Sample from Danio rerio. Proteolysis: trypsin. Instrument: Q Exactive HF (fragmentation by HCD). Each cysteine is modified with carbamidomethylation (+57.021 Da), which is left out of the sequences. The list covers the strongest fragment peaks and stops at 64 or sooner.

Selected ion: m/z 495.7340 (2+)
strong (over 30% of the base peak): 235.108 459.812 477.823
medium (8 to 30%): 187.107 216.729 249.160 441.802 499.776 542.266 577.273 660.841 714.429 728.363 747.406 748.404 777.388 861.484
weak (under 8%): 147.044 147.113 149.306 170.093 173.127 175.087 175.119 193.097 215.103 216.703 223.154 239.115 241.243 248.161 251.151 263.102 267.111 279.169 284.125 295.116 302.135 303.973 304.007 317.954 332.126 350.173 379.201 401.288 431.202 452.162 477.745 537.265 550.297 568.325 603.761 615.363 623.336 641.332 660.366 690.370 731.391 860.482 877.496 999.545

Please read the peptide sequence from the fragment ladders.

The precursor's neutral mass is 989.453 Da, given m/z 495.7340 and charge 2+.

y ladder (C-terminus first), start = water + proton (19.018):
y1 147.113: +128.095 = K
y2 248.161: +101.048 = T
y3 379.201: +131.040 = M
y4 542.266: +163.065 = Y
y5 641.332: +99.066 = V
y6 728.363: +87.031 = S
From: last y ion; to: whole peptide (MH+); difference: 262.10 = a gap (could be D + F, or M + M, in either order)

Sequence with mass gaps: [262.10 Da]SVYMTK.

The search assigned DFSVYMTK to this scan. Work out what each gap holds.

The gap of 262.10 is DF, calculated 262.095.
Its calculated mass is 989.453 Da, and the precursor gives 989.453.

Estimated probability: 0.99
Fragment ions:
147.113	y(1)
235.108	a(2)
248.161	y(2)
263.102	b(2)
332.126	b(3)-H2O
350.173	int. SVY
379.201	y(3)
542.266	y(4)
641.332	y(5)
728.363	y(6)
Likely co-fragmented peptide: LYVHAFLK (2+), giving y(5) 615.363, y(6) 714.429, b(6) 731.391, y(7) 877.496